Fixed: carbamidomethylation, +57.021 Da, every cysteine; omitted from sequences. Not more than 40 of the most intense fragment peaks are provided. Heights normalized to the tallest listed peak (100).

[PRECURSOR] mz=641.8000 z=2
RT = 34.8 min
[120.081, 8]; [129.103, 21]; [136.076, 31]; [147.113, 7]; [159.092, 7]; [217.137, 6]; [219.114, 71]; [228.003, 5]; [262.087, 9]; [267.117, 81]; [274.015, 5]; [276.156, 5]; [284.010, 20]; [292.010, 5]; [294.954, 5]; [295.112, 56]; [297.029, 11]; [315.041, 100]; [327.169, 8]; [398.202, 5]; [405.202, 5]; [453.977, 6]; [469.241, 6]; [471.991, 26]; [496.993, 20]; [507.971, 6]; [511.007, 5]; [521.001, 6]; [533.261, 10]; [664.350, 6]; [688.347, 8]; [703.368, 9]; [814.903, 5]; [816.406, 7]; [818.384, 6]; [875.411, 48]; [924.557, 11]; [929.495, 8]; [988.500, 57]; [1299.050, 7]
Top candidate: YMLGDGIQEEK [very likely]
Modifications: none; Chemical formula: C55H87N13O20S; Theoretical neutral mass: 1281.5911 Da; Matched intensity: 46%; Bond coverage: 8 of 10; Protein: Ubiquitin carboxyl-terminal hydrolase 48 (USP48, Q86UV5); Protein positions: 127-137; Taxon: Homo sapiens; Residues whose order the peaks leave open: Y1-M2, G6-I7
Explained peaks:
| m/z | ion |
|---|---|
| 267.117 | a2 |
| 988.500 | y9 |
| 295.112 | b2 |
| 875.411 | y8 |
| 136.076 | imm(Y) |
| 129.103 | y1-H2O |
| 533.261 | y4 |
| 703.368 | y6 |
| 147.113 | y1 |
| 818.384 | y7 |
| 276.156 | y2 |
| 405.202 | y3 |

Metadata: Sampled organism(s): Homo sapiens. Which fragmentation method? HCD.